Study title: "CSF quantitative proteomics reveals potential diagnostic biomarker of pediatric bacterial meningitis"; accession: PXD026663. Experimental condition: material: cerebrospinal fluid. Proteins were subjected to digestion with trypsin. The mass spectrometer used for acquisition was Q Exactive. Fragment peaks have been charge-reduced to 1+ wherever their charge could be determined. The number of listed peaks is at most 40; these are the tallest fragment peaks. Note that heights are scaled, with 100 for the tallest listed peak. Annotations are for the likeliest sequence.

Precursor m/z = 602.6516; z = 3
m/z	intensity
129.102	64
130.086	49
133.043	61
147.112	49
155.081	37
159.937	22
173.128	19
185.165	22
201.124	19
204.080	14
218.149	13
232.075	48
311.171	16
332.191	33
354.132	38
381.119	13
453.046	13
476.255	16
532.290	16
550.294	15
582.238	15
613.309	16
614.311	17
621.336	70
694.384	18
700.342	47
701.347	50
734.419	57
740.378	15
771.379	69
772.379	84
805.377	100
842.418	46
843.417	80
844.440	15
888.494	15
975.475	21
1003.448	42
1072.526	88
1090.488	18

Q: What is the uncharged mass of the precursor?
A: (m/z − 1.00728) × 3 = 1804.933 Da.

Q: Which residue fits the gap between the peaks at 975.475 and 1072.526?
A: A difference of 97.051 is observed; it matches proline (P), residue mass 97.053.

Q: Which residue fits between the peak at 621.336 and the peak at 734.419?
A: The difference is 113.083, which corresponds to leucine or isoleucine (L/I), residue mass 113.084.

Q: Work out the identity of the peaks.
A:
m/z 805.377: y7
m/z 1072.526: y10
m/z 621.336: b6
m/z 129.102: y1-H2O
m/z 734.419: b7
m/z 147.112: y1
m/z 130.086: y1-NH3
m/z 332.191: y3
m/z 975.475: y9
m/z 311.171: b6++
m/z 532.290: b5-H2O
m/z 888.494: b9
m/z 550.294: b5
m/z 844.440: y16-NH3++

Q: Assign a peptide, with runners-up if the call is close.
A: TPLTHALPGLSEQEGQK - 0.99

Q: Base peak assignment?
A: The ion y7 gives the peak at m/z 805.377; it corresponds to the last 7 residues (SEQEGQK), charge 1+.